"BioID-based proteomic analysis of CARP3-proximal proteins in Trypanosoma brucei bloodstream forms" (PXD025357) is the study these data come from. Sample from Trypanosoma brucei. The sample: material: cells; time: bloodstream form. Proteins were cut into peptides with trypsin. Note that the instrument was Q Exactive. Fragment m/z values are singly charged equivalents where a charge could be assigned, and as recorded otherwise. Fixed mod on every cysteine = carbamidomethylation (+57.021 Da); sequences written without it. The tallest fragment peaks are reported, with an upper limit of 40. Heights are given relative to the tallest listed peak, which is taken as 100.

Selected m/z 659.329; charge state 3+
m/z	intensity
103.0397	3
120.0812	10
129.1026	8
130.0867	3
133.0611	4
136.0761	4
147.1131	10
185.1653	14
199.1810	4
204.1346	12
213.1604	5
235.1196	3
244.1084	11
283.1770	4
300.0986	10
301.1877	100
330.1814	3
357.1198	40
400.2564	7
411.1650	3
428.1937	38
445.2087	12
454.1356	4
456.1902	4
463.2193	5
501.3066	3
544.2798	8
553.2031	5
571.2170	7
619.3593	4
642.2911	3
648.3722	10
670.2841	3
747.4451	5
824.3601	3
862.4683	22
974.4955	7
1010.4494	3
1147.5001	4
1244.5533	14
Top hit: LVFATSLPHWGDTETSSK
Confidence: 0.90
Could also be: none close
Modifications: none
Calculated monoisotopic mass: 1974.9687 Da
Intensity explained: 18%
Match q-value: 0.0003
Stretches of unproven order: L1-V2, F3-L7, G11-S17
Peaks accounted for:
103.0397	3	?
120.0812	10	imm(F)
129.1026	8	y1-H2O
130.0867	3	y1-NH3
133.0611	4	?
136.0761	4	?
147.1131	10	y1
185.1653	14	a2
199.1810	4	?
204.1346	12	?
213.1604	5	b2
235.1196	3	?
244.1084	11	?
283.1770	4	?
300.0986	10	?
301.1877	100	?
330.1814	3	?
357.1198	40	?
400.2564	7	?
411.1650	3	?
428.1937	38	?
445.2087	12	?
454.1356	4	?
456.1902	4	?
463.2193	5	?
501.3066	3	?
544.2798	8	?
553.2031	5	?
571.2170	7	?
619.3593	4	?
642.2911	3	?
648.3722	10	?
670.2841	3	?
747.4451	5	?
824.3601	3	y8
862.4683	22	?
974.4955	7	?
1010.4494	3	y9
1147.5001	4	y10
1244.5533	14	y11